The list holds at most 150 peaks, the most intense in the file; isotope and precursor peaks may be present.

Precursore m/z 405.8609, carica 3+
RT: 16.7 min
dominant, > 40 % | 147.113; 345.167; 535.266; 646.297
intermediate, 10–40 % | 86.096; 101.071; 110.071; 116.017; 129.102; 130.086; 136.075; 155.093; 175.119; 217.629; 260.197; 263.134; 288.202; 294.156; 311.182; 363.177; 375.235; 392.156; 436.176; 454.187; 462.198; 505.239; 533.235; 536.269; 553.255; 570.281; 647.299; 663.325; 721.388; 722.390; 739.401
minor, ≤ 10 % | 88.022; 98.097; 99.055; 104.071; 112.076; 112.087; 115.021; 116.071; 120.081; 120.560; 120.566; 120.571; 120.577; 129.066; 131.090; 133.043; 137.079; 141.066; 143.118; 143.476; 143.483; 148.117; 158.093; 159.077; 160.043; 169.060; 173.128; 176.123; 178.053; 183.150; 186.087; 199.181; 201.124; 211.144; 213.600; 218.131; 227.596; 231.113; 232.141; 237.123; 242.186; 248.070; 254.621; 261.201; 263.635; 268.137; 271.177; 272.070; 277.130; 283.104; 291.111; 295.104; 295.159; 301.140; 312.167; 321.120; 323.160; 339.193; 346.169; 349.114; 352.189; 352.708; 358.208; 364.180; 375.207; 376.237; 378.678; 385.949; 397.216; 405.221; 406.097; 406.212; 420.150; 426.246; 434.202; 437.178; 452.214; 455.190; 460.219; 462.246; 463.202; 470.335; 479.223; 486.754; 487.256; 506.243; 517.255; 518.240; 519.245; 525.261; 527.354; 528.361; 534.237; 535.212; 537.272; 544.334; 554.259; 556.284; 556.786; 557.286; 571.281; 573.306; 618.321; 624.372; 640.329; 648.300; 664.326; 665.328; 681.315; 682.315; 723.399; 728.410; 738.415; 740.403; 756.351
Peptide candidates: {"HK(+27.99)C(+57.02)VQC(+57.02)SIR": "85%"}
Modified residues: formylation on K2, carbamidomethylation on C3 and carbamidomethylation on C6; Formula: C48H82N18O15S2; Mass error: -3.3 ppm; Bond coverage: 7 of 8; From protein: Zinc finger protein sdc-3 (sdc-3, P34706); Order taken from the database: H1-K2
Assigned peaks: 86.096 [imm. L/I], 101.071 [imm. Q], 110.071 [imm. H], 112.087 [imm. R-NH3], 133.043 [imm. C(cam)], 158.093 [y1-NH3], 175.119 [y1], 176.123 [y1 isotope], 227.596 [b3++], 268.137 [y4++], 271.177 [y2-NH3], 277.130 [b4++], 288.202 [y2], 294.156 [b2], 295.159 [b2 isotope], 323.160 [y5-H2O++], 358.208 [y3-NH3], 375.235 [y3], 376.237 [y3 isotope], 436.176 [b3-H2O], 437.178 [b3-H2O isotope], 454.187 [b3], 455.190 [b3 isotope], 517.255 [y4-H2O], 518.240 [y4-NH3], 519.245 [y4-NH3 isotope], 525.261 [a4], 535.266 [y4], 536.269 [y4 isotope], 537.272 [y4 2nd isotope], 553.255 [b4], 554.259 [b4 isotope], 646.297 [y5-NH3], 647.299 [y5-NH3 isotope], 648.300 [y5-NH3 2nd isotope], 663.325 [y5], 664.326 [y5 isotope], 665.328 [y5 2nd isotope], 681.315 [b5], 682.315 [b5 isotope]

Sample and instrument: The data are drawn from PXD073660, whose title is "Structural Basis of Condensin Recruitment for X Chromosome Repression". Material from Caenorhabditis elegans was analysed. The study asks how the C. elegans dosage compensation condensin IDC is recruited to the X chromosomes and identifies SDC-3 as an adaptor binding the DPY-27 elbow. Purified recombinant condensin IDC subcomplexes and SDC-3 fragments were cross-linked with BS3 and analysed by cross-linking mass spectrometry to support cryo-EM structural modelling. Recorded for this sample: treatment: BS3 cross-linking; dose: 0.5 mM BS3; extract: in-gel trypsin digest of cross-linked bands. Proteins were proteolysed with trypsin. The data come from Orbitrap Ascend.